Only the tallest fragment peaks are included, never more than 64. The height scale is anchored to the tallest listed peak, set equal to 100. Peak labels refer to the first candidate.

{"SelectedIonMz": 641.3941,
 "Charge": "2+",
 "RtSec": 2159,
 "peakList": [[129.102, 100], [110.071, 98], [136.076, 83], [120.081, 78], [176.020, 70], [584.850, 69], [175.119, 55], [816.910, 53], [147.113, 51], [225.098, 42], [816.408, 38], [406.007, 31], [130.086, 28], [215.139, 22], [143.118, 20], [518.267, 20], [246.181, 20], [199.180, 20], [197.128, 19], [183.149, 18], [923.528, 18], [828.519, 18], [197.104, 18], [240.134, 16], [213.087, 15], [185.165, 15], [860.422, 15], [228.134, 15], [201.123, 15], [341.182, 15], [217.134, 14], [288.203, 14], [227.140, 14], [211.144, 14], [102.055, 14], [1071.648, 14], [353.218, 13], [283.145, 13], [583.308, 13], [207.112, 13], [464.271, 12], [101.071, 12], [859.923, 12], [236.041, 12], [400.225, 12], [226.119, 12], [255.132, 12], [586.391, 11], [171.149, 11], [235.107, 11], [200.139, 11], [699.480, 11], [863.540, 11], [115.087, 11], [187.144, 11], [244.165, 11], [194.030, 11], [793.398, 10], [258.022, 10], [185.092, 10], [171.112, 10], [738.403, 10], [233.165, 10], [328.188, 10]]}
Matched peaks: 147.113 y1, 246.181 y2, 586.391 y5, 699.480 y6, 828.519 y7, 1071.648 y9, 584.850 y10^2, 211.144 b2, 583.308 b5, 129.102 y1-18, 130.086 y1-17, 183.149 a2, 102.055 imm. E
Match: IPDKEILNIVK
Posterior probability: 99%
Modified residues: none; Share of listed intensity explained: 26%; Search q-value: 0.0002; Order not fixed by the main ion series: D3-K4, L7-I9

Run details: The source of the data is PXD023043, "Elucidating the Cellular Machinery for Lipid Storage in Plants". Species sampled: Nicotiana benthamiana. The sample: material: leaf GFP affinity capture eluate; extract: GFP-Trap pull-down, in-gel trypsin digest. The enzyme used for digestion was trypsin. The mass spectrometer used for acquisition was Q Exactive.